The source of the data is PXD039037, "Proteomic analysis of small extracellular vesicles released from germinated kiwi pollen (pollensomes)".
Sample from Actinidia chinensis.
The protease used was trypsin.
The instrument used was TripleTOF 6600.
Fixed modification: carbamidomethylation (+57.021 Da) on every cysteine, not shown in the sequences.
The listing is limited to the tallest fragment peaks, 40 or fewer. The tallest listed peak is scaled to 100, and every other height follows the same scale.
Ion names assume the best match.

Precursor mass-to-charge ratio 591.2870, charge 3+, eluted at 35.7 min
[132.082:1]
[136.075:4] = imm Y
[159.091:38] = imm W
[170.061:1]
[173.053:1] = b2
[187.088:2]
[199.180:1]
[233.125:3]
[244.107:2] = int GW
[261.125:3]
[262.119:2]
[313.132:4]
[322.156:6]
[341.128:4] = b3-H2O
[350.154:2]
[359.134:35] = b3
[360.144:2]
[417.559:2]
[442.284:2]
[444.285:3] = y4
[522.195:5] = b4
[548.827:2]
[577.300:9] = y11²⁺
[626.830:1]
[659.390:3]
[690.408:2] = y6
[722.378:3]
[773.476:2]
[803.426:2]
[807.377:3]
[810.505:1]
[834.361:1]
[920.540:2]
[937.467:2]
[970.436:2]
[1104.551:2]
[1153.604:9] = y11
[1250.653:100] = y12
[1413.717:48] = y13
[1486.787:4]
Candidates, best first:
1) DGWYPPGHGDVFPSLK: 90%
Explained intensity: 81%
Bond coverage: 6 of 15
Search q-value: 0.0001
Order taken from the database: D1-G2, P6-D10, V11-F12, P13-K16